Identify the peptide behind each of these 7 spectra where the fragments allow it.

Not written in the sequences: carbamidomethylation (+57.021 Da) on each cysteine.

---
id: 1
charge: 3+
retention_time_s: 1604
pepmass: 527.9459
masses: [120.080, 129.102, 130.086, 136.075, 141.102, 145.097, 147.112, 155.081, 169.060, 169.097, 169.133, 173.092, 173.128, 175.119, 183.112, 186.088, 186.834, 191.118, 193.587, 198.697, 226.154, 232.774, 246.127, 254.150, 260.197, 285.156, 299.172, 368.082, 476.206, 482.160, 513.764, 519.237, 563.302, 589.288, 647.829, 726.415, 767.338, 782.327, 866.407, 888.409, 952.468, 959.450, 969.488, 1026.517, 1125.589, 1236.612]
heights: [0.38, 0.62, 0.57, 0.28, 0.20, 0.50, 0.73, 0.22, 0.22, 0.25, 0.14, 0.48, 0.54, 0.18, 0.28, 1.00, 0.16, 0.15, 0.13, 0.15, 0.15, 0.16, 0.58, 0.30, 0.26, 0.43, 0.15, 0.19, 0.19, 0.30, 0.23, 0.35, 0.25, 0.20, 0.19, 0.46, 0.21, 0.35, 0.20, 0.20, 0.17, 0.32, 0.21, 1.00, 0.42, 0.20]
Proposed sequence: ATVGQVGNESHELIK
How sure: 99%
Ion assignments: y1-H2O = 129.102 | y1-NH3 = 130.086 | a2 = 145.097 | y1 = 147.112 | b2-H2O = 155.081 | b2 = 173.092 | internal GQ = 186.088 | b3-H2O = 254.150 | y2 = 260.197 | internal VGQ = 285.156 | y9 2+ = 513.764 | y10 2+ = 563.302 | y6 = 726.415 | y8-NH3 = 952.468 | y8 = 969.488 | y9 = 1026.517 | y10 = 1125.589 | y11-NH3 = 1236.612

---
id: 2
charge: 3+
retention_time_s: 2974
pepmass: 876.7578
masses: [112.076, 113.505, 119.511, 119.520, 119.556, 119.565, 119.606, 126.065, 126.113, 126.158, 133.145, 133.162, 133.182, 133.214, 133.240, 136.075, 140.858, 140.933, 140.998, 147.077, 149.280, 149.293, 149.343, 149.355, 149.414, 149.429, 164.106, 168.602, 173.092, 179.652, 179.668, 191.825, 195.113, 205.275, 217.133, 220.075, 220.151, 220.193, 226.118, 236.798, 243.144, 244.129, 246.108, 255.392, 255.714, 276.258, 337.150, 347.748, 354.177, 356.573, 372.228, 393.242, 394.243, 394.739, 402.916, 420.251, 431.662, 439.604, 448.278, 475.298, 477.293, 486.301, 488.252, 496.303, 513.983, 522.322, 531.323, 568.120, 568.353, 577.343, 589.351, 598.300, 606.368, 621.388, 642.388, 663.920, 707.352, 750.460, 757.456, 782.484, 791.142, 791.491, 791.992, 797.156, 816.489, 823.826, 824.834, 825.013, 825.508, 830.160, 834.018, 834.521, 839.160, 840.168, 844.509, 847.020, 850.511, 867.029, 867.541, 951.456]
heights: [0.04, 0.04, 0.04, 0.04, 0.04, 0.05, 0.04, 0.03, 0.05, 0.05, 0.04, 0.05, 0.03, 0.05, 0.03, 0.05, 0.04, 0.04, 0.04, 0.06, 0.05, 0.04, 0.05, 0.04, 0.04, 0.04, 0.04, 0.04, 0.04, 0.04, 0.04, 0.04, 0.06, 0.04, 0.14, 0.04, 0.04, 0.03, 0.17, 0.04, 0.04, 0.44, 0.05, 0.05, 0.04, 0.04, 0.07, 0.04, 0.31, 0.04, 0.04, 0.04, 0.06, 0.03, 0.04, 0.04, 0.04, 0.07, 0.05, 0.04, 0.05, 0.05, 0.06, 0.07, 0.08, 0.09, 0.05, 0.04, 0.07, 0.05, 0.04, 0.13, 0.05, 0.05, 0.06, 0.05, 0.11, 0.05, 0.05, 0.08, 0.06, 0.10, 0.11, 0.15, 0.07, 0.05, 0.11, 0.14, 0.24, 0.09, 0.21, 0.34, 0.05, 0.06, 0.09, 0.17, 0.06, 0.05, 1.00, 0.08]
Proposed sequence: unknown

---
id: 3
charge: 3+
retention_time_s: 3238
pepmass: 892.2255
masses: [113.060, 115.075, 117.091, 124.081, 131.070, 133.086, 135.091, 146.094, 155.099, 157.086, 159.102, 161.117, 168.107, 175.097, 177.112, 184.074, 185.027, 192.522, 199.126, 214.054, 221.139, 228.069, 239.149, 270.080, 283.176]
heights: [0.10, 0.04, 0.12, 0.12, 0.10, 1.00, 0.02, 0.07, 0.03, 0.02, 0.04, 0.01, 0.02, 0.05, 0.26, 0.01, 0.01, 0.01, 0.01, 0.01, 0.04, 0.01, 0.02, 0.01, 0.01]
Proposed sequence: no reliable match

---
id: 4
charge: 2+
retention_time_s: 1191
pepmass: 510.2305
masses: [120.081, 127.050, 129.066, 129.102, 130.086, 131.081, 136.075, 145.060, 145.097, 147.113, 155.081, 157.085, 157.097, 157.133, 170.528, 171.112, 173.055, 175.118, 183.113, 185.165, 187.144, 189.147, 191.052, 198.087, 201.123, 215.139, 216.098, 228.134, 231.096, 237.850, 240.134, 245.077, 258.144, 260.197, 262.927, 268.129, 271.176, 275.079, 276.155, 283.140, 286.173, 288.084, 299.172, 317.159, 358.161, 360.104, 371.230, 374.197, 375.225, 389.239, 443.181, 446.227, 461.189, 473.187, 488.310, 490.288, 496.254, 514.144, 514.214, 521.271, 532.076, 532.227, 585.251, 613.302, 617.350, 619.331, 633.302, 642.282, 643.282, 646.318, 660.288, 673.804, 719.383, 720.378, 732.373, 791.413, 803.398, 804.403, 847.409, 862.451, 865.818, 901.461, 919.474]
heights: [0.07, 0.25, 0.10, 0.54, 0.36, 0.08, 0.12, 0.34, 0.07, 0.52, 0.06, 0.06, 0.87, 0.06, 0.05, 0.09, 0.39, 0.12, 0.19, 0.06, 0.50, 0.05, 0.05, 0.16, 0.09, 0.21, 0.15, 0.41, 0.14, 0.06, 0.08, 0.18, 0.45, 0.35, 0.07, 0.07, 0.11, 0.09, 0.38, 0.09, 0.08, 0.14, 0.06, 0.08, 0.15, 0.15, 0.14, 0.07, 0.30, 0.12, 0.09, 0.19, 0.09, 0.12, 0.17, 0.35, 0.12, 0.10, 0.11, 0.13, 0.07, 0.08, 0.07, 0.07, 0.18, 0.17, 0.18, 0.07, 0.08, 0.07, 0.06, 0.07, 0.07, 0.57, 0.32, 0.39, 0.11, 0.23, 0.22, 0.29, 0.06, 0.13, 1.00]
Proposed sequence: DGDDELVEK
How sure: 99%
Ion assignments: y1-H2O = 129.102 | y1-NH3 = 130.086 | a2 = 145.060 | y1 = 147.113 | b2 = 173.055 | y2-H2O = 258.144 | y2 = 276.155 | b3 = 288.084 | internal DEL = 358.161 | internal DDE = 360.104 | y3 = 375.225 | internal DDEL = 473.187 | y4 = 488.310 | b5-H2O = 514.144 | y5 = 617.350 | y6 = 732.373 | y7 = 847.409

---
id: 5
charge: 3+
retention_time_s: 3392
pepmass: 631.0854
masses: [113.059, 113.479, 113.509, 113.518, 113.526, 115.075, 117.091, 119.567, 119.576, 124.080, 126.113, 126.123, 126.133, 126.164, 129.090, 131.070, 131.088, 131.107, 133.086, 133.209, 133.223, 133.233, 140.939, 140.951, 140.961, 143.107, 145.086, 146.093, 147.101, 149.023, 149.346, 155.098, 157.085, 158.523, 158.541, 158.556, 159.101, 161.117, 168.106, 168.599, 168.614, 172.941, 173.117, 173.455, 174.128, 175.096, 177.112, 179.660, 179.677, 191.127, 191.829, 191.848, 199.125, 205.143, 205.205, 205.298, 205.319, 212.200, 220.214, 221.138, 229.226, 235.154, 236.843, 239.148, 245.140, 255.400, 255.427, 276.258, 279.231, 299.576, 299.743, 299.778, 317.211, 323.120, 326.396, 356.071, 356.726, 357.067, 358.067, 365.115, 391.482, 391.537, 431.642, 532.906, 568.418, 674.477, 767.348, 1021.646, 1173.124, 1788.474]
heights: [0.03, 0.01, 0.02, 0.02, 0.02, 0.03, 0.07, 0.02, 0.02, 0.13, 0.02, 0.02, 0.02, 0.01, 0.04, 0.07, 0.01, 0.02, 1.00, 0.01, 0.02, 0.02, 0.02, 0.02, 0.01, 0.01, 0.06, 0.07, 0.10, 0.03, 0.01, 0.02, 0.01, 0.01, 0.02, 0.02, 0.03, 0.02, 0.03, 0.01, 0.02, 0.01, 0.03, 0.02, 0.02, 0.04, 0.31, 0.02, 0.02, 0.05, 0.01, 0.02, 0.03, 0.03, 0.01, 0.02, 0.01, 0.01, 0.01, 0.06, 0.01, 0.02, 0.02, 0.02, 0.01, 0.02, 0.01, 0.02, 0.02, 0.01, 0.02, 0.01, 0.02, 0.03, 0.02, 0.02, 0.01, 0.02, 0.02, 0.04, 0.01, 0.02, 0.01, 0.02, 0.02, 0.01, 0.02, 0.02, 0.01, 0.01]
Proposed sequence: no reliable match

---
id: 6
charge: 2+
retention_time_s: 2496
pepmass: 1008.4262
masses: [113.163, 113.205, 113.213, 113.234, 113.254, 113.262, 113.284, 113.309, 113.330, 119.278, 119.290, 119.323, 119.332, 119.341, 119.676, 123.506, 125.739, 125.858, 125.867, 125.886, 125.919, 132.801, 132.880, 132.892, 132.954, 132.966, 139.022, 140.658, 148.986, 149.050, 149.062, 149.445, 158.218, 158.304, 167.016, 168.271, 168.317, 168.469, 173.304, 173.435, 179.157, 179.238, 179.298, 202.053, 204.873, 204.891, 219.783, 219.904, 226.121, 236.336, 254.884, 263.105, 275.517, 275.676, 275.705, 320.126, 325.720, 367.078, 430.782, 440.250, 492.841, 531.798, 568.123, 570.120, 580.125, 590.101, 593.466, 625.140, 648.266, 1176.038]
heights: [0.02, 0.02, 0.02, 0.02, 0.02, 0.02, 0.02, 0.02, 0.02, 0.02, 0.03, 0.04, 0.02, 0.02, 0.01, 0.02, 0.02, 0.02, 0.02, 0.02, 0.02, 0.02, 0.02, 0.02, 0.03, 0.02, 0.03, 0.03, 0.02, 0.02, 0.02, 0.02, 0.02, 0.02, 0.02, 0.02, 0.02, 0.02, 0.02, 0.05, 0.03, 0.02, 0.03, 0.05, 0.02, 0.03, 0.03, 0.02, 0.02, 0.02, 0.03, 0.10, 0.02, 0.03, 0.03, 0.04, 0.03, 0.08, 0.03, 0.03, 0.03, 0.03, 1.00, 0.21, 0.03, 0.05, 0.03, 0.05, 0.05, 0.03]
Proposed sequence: unknown

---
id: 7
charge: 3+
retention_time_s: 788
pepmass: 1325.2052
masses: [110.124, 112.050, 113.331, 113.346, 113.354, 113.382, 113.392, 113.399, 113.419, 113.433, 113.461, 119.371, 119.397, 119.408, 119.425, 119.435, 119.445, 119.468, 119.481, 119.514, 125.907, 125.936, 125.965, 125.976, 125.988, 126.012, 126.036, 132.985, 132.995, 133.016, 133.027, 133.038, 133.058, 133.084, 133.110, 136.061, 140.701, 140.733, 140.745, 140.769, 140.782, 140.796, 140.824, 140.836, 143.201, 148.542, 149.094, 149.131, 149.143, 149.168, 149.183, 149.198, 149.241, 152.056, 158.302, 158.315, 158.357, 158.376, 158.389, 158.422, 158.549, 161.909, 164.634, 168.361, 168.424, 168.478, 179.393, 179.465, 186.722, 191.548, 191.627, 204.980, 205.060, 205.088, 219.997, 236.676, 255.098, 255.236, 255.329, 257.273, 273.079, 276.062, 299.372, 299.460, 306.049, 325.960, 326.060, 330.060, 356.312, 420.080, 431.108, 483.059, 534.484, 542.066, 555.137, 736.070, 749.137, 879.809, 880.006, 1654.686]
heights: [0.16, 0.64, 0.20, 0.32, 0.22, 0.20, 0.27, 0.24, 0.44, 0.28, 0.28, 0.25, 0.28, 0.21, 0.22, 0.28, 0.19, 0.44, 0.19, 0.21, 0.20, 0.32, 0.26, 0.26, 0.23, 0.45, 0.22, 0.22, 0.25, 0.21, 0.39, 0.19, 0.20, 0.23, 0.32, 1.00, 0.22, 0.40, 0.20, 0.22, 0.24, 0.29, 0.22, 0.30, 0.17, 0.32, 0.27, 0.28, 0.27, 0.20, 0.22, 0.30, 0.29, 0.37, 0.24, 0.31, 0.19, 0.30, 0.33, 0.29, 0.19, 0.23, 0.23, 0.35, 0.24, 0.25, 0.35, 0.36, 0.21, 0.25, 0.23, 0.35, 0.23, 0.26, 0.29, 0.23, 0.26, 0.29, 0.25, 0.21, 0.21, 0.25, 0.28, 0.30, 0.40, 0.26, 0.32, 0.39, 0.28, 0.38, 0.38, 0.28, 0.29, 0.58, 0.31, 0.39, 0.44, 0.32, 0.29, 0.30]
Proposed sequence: unknown

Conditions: Proteins were subjected to digestion with trypsin. Setup: Q Exactive HF, HCD.